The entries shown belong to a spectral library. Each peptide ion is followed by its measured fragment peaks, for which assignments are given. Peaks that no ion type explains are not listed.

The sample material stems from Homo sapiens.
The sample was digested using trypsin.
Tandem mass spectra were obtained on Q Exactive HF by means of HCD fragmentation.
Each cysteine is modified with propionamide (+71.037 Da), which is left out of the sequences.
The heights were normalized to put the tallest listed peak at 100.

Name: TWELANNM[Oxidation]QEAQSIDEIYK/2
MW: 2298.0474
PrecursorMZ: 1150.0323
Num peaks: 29
260.1396 50 a2
288.1350 82 b2
310.1766 61 y2
358.1626 10 internal IDE
417.1763 100 b3
423.2603 26 y3
530.2640 22 b4
552.3033 28 y4
583.2897 13 b5-H2O
601.2997 11 b5
667.3303 63 y5
780.4169 22 y6
812.3586 12 b7-NH3
867.4457 84 y7
978.4843 19 y8-NH3
995.5031 34 y8
1066.5436 74 y9
1177.5729 11 y10-H2O
1195.5823 45 y10
1306.6165 27 y11-NH3
1323.6405 30 y11
1406.6851 18 y12-CH4SO
1470.6836 23 y12
1584.7274 30 y13
1634.7629 30 y14-CH4SO
1681.7372 14 y14-NH3
1698.7623 48 y14
1752.7742 10 y15-NH3
1769.8058 38 y15
Assignment confidence: high, 99%